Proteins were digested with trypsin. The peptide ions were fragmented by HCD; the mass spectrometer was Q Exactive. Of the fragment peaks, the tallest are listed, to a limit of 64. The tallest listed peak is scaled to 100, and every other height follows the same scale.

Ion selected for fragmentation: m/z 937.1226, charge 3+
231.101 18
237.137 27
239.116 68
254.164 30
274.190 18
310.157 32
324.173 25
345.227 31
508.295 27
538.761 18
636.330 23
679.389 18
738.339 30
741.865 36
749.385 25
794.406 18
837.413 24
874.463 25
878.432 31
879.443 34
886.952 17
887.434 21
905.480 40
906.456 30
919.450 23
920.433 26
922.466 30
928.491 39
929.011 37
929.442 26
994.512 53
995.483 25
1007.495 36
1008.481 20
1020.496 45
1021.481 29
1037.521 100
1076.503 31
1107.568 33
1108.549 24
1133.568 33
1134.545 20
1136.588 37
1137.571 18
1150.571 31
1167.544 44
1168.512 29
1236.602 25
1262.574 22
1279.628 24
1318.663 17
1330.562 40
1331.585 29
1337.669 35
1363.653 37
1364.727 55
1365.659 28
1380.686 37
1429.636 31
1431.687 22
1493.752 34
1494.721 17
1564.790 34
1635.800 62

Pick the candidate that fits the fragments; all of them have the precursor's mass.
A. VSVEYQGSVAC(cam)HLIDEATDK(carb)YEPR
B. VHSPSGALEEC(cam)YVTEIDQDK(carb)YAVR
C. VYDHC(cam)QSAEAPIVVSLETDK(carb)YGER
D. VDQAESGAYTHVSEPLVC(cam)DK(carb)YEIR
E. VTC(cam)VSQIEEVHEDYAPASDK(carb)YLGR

Answer: B
Tally of matched b and y ions: 2 for A, 16 for B, 0 for C, 0 for D and 4 for E.

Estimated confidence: very likely, 90%
Peak identities:
1037.521 y8
1330.562 b12
1363.653 y11-17
1380.686 y11
1007.495 b10
879.443 b9 iso1
1133.568 y9-17
878.432 b9
1150.571 y9
345.227 y3
1429.636 b13
922.466 y7
508.295 y4
237.137 b2
749.385 b8
1279.628 y10
794.406 y6
679.389 y5
274.190 y2